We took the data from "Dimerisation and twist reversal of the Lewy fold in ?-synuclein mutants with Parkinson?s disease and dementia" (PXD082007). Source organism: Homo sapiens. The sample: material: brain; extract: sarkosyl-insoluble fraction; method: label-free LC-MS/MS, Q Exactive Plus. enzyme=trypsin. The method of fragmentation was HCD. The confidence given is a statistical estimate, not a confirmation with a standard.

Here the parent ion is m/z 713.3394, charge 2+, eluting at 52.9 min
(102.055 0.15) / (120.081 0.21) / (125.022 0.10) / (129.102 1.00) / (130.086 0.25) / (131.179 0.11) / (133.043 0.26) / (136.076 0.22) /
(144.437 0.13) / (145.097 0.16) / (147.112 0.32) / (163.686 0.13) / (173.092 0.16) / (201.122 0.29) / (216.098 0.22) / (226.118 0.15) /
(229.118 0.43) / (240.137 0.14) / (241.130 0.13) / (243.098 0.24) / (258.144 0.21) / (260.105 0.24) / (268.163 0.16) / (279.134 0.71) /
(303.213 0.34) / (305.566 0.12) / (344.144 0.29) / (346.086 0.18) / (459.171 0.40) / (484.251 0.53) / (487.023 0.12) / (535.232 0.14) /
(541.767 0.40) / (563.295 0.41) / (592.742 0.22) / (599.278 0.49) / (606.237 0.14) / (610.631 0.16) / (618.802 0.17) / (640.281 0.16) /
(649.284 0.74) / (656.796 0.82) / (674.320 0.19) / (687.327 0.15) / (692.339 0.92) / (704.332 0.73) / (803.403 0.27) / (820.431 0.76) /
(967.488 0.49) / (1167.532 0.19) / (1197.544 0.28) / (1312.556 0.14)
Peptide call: LDDDFKEMERK (confident, 99%)
PTMs: none; Formula: C60H96N16O22S; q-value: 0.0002; Organism: Homo sapiens
Ions assigned:
- 102.055: Imm-E
- 120.081: Imm-F
- 129.102: y1-H2O
- 130.086: y1-NH3
- 147.112: y1
- 201.122: a2
- 229.118: b2
- 258.144: internal-KE
- 303.213: y2
- 344.144: b3
- 346.086: internal-DDD
- 459.171: b4
- 484.251: y7++
- 541.767: y8++
- 563.295: y4
- 599.278: y9++
- 606.237: b5
- 640.281: b10++
- 656.796: y10++
- 674.320: y5-H2O
- 692.339: y5
- 704.332: precursor-H2O++
- 803.403: y6-NH3
- 820.431: y6
- 967.488: y7
- 1197.544: y9